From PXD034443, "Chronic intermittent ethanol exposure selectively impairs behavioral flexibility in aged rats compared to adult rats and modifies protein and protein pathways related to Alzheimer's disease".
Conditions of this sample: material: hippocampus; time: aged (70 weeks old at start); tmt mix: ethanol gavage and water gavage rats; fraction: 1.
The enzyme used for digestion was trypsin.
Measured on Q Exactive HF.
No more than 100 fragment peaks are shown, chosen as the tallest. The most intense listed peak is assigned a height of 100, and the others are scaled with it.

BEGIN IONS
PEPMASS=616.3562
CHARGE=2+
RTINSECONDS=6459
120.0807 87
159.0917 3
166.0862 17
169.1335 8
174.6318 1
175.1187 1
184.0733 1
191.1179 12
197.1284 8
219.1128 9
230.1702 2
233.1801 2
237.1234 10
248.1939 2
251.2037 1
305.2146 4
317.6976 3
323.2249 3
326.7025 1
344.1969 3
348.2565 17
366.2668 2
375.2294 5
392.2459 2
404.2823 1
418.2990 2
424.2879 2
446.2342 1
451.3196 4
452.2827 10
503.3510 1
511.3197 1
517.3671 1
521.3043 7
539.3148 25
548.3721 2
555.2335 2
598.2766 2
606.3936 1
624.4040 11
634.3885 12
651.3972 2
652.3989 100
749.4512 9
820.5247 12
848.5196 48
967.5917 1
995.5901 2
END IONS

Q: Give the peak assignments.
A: 120.0807 -> F immonium, 166.0862 -> y1+, 169.1335 -> int(PV-CO), 197.1284 -> int(PV), 219.1128 -> y2-H2O+, 237.1234 -> y2+, 305.2146 -> tag ion, 344.1969 -> int(PVF), 424.2879 -> a1+, 452.2827 -> b1+, 511.3197 -> a2+, 521.3043 -> b2-H2O+, 539.3148 -> b2+, 624.4040 -> a3+, 634.3885 -> b3-H2O+, 652.3989 -> b3+, 749.4512 -> b4+, 820.5247 -> a5+, 848.5196 -> b5+, 967.5917 -> a6+, 995.5901 -> b6+

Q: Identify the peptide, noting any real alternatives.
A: (tmtpro)-FSLPVFAF (99%)